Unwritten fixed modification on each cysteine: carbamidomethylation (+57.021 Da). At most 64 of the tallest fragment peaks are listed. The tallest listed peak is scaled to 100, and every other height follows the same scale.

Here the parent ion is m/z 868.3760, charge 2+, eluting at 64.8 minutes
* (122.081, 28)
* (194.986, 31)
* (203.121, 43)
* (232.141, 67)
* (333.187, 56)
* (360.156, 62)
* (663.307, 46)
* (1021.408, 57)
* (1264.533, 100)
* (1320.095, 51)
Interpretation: MVELNQDGGEGSADTGR, 90%
PTMs: none | Molecular formula: C67H110N22O30S | Monoisotopic mass: 1734.7479 Da | Error: -6.0 ppm | Bonds covered: 5 of 16 | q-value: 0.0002 | Source protein: Clathrin light chain (THAPSDRAFT_10527, B8LCW8) | Position in protein: 189-205
Peak assignments: {"a2": 203.121, "y2": 232.141, "y3": 333.187, "b3": 360.156, "y7": 663.307, "y11": 1021.408}

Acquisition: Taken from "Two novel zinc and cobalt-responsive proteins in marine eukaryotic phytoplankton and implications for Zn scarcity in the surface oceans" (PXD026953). Experimental condition: organism: Thalassiosira pseudonana; strain: CCMP1335; material: whole cells; treatment: zinc added (no cobalt); time: log phase; medium: EDTA-buffered trace metal seawater medium. The digestion used trypsin. Acquisition was done on Q Exactive.